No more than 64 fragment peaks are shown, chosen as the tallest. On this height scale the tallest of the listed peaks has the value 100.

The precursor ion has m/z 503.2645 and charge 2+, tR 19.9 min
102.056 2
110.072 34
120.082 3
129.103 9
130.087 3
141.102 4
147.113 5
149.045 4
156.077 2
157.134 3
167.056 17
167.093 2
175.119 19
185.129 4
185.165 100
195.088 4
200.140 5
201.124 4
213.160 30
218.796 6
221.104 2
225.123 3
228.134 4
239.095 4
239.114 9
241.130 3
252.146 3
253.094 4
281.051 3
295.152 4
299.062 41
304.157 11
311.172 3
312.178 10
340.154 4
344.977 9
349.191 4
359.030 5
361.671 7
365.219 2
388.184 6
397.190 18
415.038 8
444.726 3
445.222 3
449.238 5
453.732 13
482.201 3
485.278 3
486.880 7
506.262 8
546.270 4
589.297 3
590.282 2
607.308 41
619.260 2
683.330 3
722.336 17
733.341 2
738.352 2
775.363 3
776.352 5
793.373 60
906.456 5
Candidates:
* VIADTGHHR (99%)
Chemical formula: C42H68N16O13; Mass error: -0.7 ppm; Intensity explained: 68%; Backbone bonds with an ion: 8 of 8; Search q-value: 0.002; From protein: NHL repeat-containing protein 2 (NHLRC2, Q8NBF2); Protein positions: 239-247; Organism: Homo sapiens; Neutral mass: 1004.514 Da; Termini: one end was not made by the enzyme; Residues whose order the peaks leave open: none
Assigned peaks: 110.072 is Imm-H; 157.134 is int IA-CO; 167.093 is int GH-CO; 175.119 is y1; 185.129 is int IA; 185.165 is a2; 195.088 is int GH; 213.160 is b2; 295.152 is y2-NH3; 304.157 is y5++; 312.178 is y2; 361.671 is y6++; 388.184 is y7-H2O++; 397.190 is y7++; 444.726 is y8-H2O++; 445.222 is y8-NH3++; 449.238 is y3; 453.732 is y8++; 506.262 is y4; 589.297 is y5-H2O; 590.282 is y5-NH3; 607.308 is y5; 722.336 is y6; 775.363 is y7-H2O; 776.352 is y7-NH3; 793.373 is y7; 906.456 is y8

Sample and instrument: organism=Homo sapiens. Sample details: strain: U2OS; material: cells; treatment: MG132 (proteasome inhibitor); dose: 10 µM; time: 4 h; medium: DMEM with 10% fetal bovine serum; extract: diGly (K-ε-GG) antibody enrichment; fraction: pool P2. Proteolysis: trypsin. Instrument = Q Exactive; fragmentation = HCD.